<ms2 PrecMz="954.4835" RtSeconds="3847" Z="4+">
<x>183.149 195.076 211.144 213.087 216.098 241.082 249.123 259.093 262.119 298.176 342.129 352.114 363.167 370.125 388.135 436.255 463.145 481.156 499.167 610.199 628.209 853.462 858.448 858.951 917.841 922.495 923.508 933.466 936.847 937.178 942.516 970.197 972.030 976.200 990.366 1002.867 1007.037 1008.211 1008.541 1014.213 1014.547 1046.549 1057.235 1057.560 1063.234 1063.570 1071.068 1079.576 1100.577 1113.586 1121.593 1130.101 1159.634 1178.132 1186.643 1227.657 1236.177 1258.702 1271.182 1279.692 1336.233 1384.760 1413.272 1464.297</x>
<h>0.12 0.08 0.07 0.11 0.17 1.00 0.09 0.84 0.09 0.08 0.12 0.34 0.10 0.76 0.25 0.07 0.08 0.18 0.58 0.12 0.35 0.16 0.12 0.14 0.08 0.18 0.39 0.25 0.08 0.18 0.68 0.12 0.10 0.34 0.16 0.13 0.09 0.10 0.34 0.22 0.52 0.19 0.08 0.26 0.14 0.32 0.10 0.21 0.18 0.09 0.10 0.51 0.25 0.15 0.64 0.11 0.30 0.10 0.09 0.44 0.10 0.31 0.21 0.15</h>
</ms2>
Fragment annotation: [(933.466, "y7"), (1046.549, "y8 +I"), (1159.634, "y9 +L"), (1258.702, "y10 +V"), (858.448, "y14 2+"), (922.495, "y15 2+ +K"), (972.030, "y16 2+ +V"), (1079.576, "y18 2+ +QS"), (1130.101, "y19 2+ +T"), (1186.643, "y20 2+ +L"), (1236.177, "y21 2+ +V"), (1279.692, "y22 2+ +S"), (853.462, "y22 3+"), (1336.233, "y23 2+ +L"), (1384.760, "y24 2+ +P"), (923.508, "y24 3+"), (1413.272, "y25 2+ +G"), (942.516, "y25 3+"), (976.200, "y26 3+ +T"), (1014.213, "y27 3+ +N"), (1063.234, "y28 3+ +F"), (241.082, "b2 +[-17.0265]-QE"), (370.125, "b3 +E"), (499.167, "b4 +E"), (628.209, "b5 +E"), (990.366, "b8 +FNT"), (1007.037, "y17-NH3 2+"), (1071.068, "y18-NH3 2+"), (1121.593, "y19-NH3 2+"), (1178.132, "y20-NH3 2+"), (1227.657, "y21-NH3 2+"), (1271.182, "y22-NH3 2+"), (352.114, "b3-H2O"), (481.156, "b4-H2O"), (610.199, "b5-H2O"), (213.087, "a2"), (342.129, "a3"), (183.149, "PL-CO internal"), (211.144, "PL internal"), (216.098, "NT internal"), (259.093, "EE internal"), (262.119, "FN internal"), (298.176, "PLS internal"), (363.167, "FNT internal"), (388.135, "EEE internal"), (858.951, "y14 2+ 13C"), (1014.547, "y27 3+ 13C"), (1063.570, "y28 3+ 13C")]
Peptide call: [-17.0265]-QEEEEFNTGPLSVLTQSVKNNTQVLINC[+57.0215]RNNKK
Estimated probability: 0.99
Modifications: cyclisation to pyroglutamate on the N-terminus and carbamidomethylation on C28
Calculated mass: 3813.8956 Da
Precursor error: +2.4 ppm
Protein match: Probable small nuclear ribonucleoprotein Sm D2 (SmD2, Q9VI10)
Position in protein: 18-50
Residues the ladder does not order: Q1-E2, Q16-S17, N20-Q23, N27-K33

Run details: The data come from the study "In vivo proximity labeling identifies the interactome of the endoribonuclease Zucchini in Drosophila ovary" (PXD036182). Sample from Drosophila melanogaster. Experimental condition: material: ovary; genotype: transgenic Zucchini-TurboID; treatment: bait: Zucchini-TurboID; extract: streptavidin-enriched biotinylated peptides. Enzyme used for proteolysis: trypsin. Fragment spectra were generated by HCD and measured on Orbitrap Eclipse.